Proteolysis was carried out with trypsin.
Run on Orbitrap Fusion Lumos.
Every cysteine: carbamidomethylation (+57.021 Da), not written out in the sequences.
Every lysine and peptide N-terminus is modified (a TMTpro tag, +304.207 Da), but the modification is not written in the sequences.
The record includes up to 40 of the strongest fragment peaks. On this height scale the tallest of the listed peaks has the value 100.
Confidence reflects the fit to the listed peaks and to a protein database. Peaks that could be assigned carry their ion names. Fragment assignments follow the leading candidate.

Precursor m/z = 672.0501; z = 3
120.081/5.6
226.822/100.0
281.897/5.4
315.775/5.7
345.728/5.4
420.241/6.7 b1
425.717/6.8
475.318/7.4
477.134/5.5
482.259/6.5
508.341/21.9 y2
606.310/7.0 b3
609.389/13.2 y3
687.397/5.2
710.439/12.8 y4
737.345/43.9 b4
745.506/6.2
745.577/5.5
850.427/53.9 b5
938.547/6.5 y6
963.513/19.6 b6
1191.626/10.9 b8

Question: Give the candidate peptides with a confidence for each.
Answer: N[+0.9840]ADMLLLDLTTGK (confidence 99%)

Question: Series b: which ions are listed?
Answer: b1, b3, b4, b5, b6 and b8.

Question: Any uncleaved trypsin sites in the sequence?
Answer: It has none.

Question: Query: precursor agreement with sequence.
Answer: A theoretical m/z of 672.0511 puts the error at -1.4 ppm.